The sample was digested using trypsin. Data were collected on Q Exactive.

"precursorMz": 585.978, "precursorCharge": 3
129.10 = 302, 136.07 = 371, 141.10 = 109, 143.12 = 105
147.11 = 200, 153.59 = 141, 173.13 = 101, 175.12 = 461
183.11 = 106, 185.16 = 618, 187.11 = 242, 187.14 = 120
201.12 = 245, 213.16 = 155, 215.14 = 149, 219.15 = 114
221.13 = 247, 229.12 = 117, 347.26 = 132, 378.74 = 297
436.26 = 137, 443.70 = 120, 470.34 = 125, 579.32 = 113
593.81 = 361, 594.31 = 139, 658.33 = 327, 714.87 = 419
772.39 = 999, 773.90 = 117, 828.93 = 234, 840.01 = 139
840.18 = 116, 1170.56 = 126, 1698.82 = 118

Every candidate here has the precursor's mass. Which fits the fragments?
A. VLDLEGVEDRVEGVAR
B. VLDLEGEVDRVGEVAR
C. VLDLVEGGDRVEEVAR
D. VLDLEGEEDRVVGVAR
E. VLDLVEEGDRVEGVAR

D, i.e. VLDLEGEEDRVVGVAR. Tally of matched b and y ions: 7 for A, 7 for B, 6 for C, 9 for D and 6 for E.

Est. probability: 99%
Fragment ions: y1 at 175.12, a2 at 185.16, internal LD-CO at 201.12, b2 at 213.16, internal LD at 229.12, y7++ at 378.74, y8++ at 436.26, y11++ at 593.81, y12++ at 658.33, y13++ at 714.87, y14++ at 772.39, y15++ at 828.93